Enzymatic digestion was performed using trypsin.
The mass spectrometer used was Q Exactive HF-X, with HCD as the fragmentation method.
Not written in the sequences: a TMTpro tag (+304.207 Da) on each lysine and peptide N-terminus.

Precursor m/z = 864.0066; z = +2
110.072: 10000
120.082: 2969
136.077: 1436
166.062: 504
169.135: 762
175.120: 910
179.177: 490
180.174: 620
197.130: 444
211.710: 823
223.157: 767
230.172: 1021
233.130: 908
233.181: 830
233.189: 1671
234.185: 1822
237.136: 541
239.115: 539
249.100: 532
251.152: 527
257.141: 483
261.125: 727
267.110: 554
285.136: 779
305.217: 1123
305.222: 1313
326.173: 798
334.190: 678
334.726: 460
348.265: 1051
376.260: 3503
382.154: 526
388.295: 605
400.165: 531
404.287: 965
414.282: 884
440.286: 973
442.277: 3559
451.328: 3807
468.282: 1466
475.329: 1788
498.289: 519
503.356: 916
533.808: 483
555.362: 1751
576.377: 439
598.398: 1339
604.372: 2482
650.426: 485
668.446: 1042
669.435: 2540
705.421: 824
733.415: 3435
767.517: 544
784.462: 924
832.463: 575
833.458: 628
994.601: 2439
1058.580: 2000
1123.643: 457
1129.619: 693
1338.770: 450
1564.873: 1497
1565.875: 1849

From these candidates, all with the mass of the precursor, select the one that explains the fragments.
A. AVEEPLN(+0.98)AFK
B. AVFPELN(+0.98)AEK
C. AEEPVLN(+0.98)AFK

Option A: AVEEPLN(+0.98)AFK.

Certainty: 0.99
Fragment annotation:
451.328,y1
598.398,y2
669.435,y3
784.462,y4
994.601,y6
1123.643,y7
376.260,b1
475.329,b2
604.372,b3
733.415,b4
1058.580,b7
1129.619,b8
348.265,a1
576.377,a3
705.421,a4
120.082,F immonium
305.217,whole tag